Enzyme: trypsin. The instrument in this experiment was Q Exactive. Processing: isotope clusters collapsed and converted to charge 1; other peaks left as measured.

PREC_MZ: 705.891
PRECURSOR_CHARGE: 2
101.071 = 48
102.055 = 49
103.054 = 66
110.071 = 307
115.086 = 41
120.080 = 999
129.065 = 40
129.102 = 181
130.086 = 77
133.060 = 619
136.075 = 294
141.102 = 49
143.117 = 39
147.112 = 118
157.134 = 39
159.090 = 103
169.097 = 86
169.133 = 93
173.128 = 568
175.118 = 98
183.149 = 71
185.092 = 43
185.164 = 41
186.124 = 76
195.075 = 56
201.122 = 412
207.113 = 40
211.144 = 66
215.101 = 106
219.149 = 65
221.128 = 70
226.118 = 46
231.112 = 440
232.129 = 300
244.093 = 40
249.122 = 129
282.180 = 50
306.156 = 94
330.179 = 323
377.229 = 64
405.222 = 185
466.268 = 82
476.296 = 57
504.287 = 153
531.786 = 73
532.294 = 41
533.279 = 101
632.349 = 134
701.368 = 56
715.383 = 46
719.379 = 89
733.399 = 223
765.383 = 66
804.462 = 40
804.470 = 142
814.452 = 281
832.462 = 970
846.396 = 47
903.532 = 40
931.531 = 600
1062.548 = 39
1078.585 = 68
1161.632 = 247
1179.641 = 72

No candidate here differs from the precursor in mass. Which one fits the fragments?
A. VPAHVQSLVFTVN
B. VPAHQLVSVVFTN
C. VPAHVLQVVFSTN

A, VPAHVQSLVFTVN.

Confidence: near certain, 99%
Peaks accounted for:
Imm-Q: 101.071
Imm-H: 110.071
Imm-F: 120.080
y1: 133.060
int(PA-CO): 141.102
int(PA): 169.097
a2: 169.133
int(SL-CO): 173.128
int(SL): 201.122
y2-NH3: 215.101
int(FT-CO): 221.128
int(FT-H2O): 231.112
y2: 232.129
int(FT): 249.122
int(PAH): 306.156
a4: 377.229
b4: 405.222
b9²⁺: 466.268
a5: 476.296
b5: 504.287
int(PAHVQ): 533.279
b6: 632.349
b7-H2O: 701.368
b7: 719.379
a8: 804.470
b8-H2O: 814.452
b8: 832.462
a9: 903.532
b9: 931.531
b10: 1078.585
b11-H2O: 1161.632
b11: 1179.641